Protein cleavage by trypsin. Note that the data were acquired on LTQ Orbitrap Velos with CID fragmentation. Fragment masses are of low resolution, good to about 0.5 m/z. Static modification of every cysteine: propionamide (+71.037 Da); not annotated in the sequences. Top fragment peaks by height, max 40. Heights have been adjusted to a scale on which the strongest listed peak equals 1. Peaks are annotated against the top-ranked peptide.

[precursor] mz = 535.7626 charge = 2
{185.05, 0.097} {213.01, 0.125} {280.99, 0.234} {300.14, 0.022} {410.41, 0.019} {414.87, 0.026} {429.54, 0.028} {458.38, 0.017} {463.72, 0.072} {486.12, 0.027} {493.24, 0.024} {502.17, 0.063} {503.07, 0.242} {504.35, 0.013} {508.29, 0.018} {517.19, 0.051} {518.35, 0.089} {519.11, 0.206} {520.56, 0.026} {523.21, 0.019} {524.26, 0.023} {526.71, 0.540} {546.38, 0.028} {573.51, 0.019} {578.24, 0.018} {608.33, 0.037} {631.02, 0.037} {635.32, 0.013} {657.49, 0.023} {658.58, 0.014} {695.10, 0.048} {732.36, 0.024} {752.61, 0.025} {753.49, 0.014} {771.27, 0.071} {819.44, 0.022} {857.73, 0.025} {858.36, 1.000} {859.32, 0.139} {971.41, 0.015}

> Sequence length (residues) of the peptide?
9 amino acid residues.

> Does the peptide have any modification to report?
The answer is no.

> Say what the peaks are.
y4 493.24, y5 +D 608.33, y6 +Y 771.27, y7 +S 858.36, b2 +VI 213.01, b3 +S 300.14, b5 +YD 578.24, a2 185.05, p-H2O 2+ 526.71, y7 iso1 859.32

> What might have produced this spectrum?
VISYDNMTK
Posterior probability: 0.99

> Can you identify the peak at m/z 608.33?
m/z 608.33 corresponds to y5, i.e. the last 5 residues (DNMTK), charge 1+.

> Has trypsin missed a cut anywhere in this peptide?
Zero.